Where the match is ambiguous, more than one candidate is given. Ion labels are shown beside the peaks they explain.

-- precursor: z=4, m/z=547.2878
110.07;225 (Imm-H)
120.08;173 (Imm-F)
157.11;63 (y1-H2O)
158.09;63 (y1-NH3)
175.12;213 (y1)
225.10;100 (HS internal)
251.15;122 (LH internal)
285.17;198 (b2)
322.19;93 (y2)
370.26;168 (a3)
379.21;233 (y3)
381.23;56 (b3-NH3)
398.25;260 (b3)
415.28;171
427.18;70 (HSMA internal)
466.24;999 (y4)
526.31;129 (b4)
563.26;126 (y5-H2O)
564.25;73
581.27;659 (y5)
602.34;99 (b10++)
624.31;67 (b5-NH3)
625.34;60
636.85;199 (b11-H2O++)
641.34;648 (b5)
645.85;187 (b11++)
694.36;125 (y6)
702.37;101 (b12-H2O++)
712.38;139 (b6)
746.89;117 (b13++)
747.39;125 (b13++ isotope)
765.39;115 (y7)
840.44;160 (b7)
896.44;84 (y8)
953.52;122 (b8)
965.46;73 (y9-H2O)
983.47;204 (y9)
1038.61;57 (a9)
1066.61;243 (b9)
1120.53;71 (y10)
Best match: RQLQDAQILHSMAIDSGFR
Assignment confidence: 0.99
Runners-up: -
Modified residues: none
Theoretical neutral mass: 2185.1062 Da
Matched intensity: 96%
Cleavages seen: 17 of 18
Organism: Homo sapiens
Measured neutral mass: 2185.122 Da

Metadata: organism=Homo sapiens. Fragmentation | HCD.